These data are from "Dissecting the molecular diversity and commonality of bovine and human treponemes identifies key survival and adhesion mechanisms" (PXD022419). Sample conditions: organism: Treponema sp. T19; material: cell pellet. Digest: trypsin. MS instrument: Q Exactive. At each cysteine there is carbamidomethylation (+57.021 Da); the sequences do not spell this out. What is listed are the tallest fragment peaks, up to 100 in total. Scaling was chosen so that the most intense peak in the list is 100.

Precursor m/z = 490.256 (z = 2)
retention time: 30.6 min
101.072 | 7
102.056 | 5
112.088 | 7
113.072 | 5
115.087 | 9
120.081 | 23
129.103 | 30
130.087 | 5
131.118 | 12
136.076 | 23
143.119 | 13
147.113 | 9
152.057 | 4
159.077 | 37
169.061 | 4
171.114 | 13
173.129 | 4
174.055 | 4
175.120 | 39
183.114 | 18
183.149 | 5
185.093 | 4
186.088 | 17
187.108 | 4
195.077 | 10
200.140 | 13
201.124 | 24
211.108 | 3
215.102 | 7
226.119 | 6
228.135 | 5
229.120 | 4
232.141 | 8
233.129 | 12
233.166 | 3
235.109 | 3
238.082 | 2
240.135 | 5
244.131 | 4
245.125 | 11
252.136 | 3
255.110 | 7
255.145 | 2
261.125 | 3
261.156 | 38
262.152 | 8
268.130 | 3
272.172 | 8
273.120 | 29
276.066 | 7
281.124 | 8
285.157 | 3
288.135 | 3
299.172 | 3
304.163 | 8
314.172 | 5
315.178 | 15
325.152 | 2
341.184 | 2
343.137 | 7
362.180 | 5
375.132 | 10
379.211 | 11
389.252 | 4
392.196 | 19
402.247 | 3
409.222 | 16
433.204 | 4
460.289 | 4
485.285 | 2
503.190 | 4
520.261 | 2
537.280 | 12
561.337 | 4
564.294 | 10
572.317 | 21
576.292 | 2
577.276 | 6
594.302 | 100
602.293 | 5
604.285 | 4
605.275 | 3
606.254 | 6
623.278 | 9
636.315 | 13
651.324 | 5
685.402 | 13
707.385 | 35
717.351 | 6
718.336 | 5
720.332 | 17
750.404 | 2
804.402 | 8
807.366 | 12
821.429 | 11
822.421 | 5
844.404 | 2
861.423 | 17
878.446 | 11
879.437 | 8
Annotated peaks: {"y1 +R": 175.120, "y2 +S": 262.152, "y3 +F": 409.222, "y4 +Q": 537.280, "y5 +G": 594.302, "y6 +L": 707.385, "y7 +N": 821.429, "y8 +G": 878.446, "b2 +TG": 159.077, "b3 +N": 273.120, "y3-17": 392.196, "y5-18": 576.292, "y5-17": 577.276, "y7-17": 804.402, "y8-17": 861.423, "b3-18": 255.110, "a3": 245.125, "internal-GNL": 285.157, "internal-LGQ": 299.172, "imm. Q": 101.072, "imm. R-17": 112.088, "imm. F": 120.081}
Likeliest peptide: TGNLGQFSR
Confidence in the match: confident, 99%
Modifications: none; Calculated monoisotopic mass: 978.4883 Da; Matched intensity: 40%; Bonds covered: 8 of 8; Source protein: DUF5723 domain-containing protein (HMPREF9195_00197, A0AA87TFG8); Location: 434-442